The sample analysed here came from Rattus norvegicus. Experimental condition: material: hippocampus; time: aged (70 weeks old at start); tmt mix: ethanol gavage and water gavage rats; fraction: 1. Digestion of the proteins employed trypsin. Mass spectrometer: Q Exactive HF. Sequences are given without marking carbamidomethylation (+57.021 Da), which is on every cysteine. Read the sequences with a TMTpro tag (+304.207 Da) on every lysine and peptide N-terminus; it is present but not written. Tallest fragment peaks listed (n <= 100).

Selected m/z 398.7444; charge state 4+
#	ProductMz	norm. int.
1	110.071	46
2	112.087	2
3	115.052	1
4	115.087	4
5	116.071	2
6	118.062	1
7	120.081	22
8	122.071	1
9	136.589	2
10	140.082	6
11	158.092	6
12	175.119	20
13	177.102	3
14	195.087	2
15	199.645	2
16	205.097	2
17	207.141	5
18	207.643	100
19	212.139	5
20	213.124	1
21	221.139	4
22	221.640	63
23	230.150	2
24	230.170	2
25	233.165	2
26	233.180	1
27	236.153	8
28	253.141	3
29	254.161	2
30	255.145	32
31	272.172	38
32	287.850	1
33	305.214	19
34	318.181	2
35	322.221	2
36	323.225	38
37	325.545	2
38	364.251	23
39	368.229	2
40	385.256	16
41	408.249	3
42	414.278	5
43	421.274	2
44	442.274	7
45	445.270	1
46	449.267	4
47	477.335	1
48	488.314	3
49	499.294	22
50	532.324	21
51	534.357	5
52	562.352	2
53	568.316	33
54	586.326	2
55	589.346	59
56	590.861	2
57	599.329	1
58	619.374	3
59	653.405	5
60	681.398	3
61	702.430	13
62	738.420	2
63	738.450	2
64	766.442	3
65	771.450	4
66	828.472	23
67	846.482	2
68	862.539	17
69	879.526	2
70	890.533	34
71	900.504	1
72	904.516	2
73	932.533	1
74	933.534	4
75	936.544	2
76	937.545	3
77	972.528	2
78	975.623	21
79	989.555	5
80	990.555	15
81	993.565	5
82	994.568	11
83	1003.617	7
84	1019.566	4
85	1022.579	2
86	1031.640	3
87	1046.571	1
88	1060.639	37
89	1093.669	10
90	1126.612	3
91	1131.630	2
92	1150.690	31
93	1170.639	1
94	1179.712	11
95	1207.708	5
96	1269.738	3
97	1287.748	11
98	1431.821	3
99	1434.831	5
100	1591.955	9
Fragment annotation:
175.12 → y1 +R
272.17 → y2 +P
136.59 → y2++
532.32 → y4 +LF
1150.69 → y7 +DAK
442.27 → b1 +H
221.64 → b1++
1060.64 → b4 +DAK
158.09 → y1-NH3
254.16 → y2-H2O
255.15 → y2-NH3
414.28 → a1
1591.96 → precursor
619.37 → internal DAK
110.07 → immonium H
112.09 → immonium R-NH3
120.08 → immonium F
305.21 → whole tag
Likeliest peptide: HDAKLFPR
Certainty: 0.55
Not ruled out: HDAKFLPR (confidence 0.35)
Two adjacent residues could be the other way round.
Precursor neutral mass: 1590.948 Da